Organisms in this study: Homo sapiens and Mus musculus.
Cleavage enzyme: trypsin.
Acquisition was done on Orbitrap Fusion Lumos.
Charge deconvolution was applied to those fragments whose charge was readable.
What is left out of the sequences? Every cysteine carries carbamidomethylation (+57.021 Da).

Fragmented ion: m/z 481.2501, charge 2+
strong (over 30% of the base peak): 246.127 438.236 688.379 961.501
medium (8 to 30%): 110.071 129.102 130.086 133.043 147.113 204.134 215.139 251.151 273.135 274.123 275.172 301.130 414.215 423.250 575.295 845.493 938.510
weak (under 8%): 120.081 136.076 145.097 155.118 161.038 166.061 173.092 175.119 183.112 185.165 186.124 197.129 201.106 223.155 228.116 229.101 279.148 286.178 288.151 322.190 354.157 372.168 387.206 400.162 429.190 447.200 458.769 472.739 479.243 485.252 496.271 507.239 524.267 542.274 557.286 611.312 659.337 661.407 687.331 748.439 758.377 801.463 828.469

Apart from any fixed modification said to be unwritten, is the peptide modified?
The answer is no.

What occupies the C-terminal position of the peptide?
Residue: lysine (K).

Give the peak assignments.
147.113 [y1] | 204.134 [y2] | 275.172 [y3] | 438.236 [y4] | 575.295 [y5] | 288.151 [y5++] | 688.379 [y6] | 801.463 [y7] | 274.123 [b2] | 387.206 [b3] | 524.267 [b4] | 687.331 [b5] | 129.102 [y1-H2O] | 130.086 [y1-NH3] | 186.124 [y2-H2O] | 133.043 [a1] | 246.127 [a2] | 496.271 [a4] | 659.337 [a5] | 472.739 [prec-NH3++] | 961.501 [prec] | 223.155 [int. IH-CO] | 251.151 [int. IH] | 273.135 [int. HY-CO] | 301.130 [int. HY] | 372.168 [int. HYA] | 414.215 [int. IHY] | 429.190 [int. HYAG] | 485.252 [int. IHYA] | 110.071 [imm H] | 136.076 [imm Y]

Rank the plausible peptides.
CIIHYAGK
Probability correct: 99%